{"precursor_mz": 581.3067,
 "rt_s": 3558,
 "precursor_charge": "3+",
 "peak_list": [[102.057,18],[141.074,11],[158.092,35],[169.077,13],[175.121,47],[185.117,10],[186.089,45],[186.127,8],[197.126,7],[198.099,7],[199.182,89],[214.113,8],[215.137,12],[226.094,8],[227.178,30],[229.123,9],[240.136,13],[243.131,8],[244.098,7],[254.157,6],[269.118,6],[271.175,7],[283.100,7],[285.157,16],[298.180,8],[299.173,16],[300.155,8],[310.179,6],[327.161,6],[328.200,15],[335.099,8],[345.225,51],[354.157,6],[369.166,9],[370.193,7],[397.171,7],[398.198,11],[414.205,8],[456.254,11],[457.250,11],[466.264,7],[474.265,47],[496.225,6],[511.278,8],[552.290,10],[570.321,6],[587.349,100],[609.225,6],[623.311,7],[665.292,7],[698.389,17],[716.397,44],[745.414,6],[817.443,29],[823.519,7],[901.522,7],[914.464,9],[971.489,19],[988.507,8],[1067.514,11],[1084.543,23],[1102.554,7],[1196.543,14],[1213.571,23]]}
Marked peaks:
m/z 175.121: y1
m/z 345.225: y3
m/z 474.265: y4
m/z 587.349: y5
m/z 716.397: y6
m/z 817.443: y7
m/z 988.507: y9
m/z 1102.554: y10
m/z 227.178: b2
m/z 158.092: y1-NH3
m/z 271.175: y2-NH3
m/z 328.200: y3-NH3
m/z 456.254: y4-H2O
m/z 457.250: y4-NH3
m/z 229.123: y4-NH3++
m/z 570.321: y5-NH3
m/z 698.389: y6-H2O
m/z 914.464: y8-NH3
m/z 971.489: y9-NH3
m/z 1084.543: y10-H2O
m/z 1213.571: y11-H2O
m/z 199.182: a2
m/z 186.089: internal AN
m/z 285.157: internal ANV
m/z 299.173: internal IAN
m/z 300.155: internal LEG
Best candidate: LIANVENGNTELEGLR
Conf.: 99%
Close rivals: none close
PTMs: none; Monoisotopic mass: 1740.9006 Da; Mass error: -1.4 ppm; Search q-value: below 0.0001; Protein: Ketol-acid reductoisomerase (NADP(+)) (ilvC, Q57179); Observed mass: 1740.898 Da; Stretches of unproven order: A3-E6, G8-N9, G14-L15

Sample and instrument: The sample derives from Corynebacterium glutamicum ATCC 13032. Sample details: strain: ATCC 13032; genotype: wild type; material: cells; medium: glucose minimal medium; time: late exponential phase; treatment: regular iron; dose: 36 µM iron. Enzymatic digestion was performed using trypsin. Measured on TripleTOF 6600.